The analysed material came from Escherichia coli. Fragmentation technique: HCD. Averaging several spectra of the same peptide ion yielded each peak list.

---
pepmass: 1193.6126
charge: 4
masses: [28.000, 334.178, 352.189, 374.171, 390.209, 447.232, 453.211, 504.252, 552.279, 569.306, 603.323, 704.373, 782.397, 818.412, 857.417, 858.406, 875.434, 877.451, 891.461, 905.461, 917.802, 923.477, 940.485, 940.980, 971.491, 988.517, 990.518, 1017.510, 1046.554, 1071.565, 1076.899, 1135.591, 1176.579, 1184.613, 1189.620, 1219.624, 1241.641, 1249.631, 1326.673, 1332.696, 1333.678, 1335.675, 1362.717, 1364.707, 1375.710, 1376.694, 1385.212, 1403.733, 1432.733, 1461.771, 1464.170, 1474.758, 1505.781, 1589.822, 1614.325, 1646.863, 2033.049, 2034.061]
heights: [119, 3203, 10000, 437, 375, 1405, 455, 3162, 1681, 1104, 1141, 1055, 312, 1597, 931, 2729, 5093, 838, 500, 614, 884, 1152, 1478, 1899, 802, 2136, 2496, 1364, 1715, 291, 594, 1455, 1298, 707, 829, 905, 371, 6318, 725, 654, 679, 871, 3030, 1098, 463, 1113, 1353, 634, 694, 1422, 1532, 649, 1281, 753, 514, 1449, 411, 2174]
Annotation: 390.209: y4, 447.232: y5 +G, 504.252: y6 +G, 603.323: y7 +V, 704.373: y8 +T, 818.412: y9 +N, 875.434: y10 +G, 988.517: y11 +L, 1135.591: y12 +F, 1249.631: y14 +GG, 1362.717: y15 +L, 1461.771: y16 +V, 1646.863: y19 +GGA, 569.306: b5, 1189.620: b11, 1403.733: b13 +N(deam)V, 857.417: y10-H2O, 971.491: y11-NH3, 453.211: b4-NH3, 552.279: b5-NH3, 858.406: b8-H2O, 1375.710: a13
Candidate: QVQNVSYGTIVN(deam)VR(cit)PVQIQGGDDSN(deam)VIGAIGGAVLGGFLGNTVGGGTGR (65%); QVQN(deam)VSYGTIVN(deam)VRPVQIQGGDDSN(deam)VIGAIGGAVLGGFLGNTVGGGTGR (25%)
The fragments leave the site open.
Protein: Outer membrane lipoprotein SlyB (slyB, P0A905) | Residues: 36-84